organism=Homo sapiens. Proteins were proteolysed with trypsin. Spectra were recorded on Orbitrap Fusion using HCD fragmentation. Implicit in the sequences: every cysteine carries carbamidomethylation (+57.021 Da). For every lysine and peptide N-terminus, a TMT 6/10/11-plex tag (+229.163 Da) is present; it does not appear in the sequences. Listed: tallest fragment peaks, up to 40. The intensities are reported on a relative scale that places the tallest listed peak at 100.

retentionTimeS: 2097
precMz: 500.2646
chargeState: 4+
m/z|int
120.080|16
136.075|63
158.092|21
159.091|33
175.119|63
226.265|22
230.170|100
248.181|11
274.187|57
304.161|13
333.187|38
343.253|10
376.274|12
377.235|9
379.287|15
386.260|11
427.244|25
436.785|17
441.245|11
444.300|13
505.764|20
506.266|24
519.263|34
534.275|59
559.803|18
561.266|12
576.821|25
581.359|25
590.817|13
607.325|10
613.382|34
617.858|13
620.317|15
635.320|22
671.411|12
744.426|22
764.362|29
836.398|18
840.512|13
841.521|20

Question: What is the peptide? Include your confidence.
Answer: LTHYHEGLPTTWGTR
Certainty: firm, 99%
Lower-ranked matches: none close

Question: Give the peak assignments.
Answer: imm. Y (136.075) | y1-17 (158.092) | imm. W (159.091) | y1 (175.119) | tag ion (230.170) | y3 (333.187) | b1 (343.253) | b5^2+ (441.245) | b2 (444.300) | b6^2+ (505.764) | b6^2+ isotope (506.266) | y4 (519.263) | b7^2+ (534.275) | b3 (581.359) | b8^2+ (590.817) | y5 (620.317) | b4 (744.426)